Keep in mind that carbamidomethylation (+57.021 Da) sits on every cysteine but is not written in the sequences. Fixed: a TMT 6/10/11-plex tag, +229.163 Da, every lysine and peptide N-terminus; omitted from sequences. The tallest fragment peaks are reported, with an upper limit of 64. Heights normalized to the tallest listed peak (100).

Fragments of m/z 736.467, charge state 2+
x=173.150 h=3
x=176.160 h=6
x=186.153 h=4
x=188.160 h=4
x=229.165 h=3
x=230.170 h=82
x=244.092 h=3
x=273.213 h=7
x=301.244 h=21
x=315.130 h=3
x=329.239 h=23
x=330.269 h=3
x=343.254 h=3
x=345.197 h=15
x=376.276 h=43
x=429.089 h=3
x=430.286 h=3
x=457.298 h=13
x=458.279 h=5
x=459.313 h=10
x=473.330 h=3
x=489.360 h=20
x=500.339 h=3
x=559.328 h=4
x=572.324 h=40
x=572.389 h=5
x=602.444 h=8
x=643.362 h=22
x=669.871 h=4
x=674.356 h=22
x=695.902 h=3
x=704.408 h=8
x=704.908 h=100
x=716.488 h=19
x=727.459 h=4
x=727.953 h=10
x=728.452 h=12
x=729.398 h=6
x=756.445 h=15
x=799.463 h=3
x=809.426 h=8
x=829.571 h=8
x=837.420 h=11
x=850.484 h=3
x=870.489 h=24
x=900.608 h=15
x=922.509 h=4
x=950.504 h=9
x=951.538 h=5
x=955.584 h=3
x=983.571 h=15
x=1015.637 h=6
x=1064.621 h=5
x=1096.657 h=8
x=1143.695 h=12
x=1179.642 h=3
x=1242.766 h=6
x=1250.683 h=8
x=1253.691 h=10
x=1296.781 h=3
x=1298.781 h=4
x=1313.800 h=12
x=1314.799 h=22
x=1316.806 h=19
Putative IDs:
1. VQDAINILK: secure, 99%
Theoretical neutral mass: 1470.9176 Da; Share of listed intensity explained: 54%; Bonds covered: 8 of 8; Species: Rattus norvegicus; Precursor neutral mass: 1470.919 Da
Fragment matches:
mz,ion
376.276,y1
489.360,y2
602.444,y3
716.488,y4
829.571,y5
900.608,y6
1015.637,y7
1143.695,y8
329.239,b1
457.298,b2
572.324,b3
643.362,b4
756.445,b5
870.489,b6
983.571,b7
1096.657,b8
301.244,a1
728.452,a5
955.584,a7
727.459,parent-18(2+)
727.953,parent-17(2+)
244.092,internal QD
315.130,internal QDA
230.170,tag ion

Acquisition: Species sampled: Rattus norvegicus. Experimental condition: strain: INS-1E; material: cell lysate; medium: Krebs-Ringer bicarbonate HEPES buffer; multiplexed conditions: high glucose 16.7 mM and low glucose 2.5 mM at 5, 30 and 60 min. Protease for the digest: trypsin. Spectrometer: LTQ Orbitrap Elite.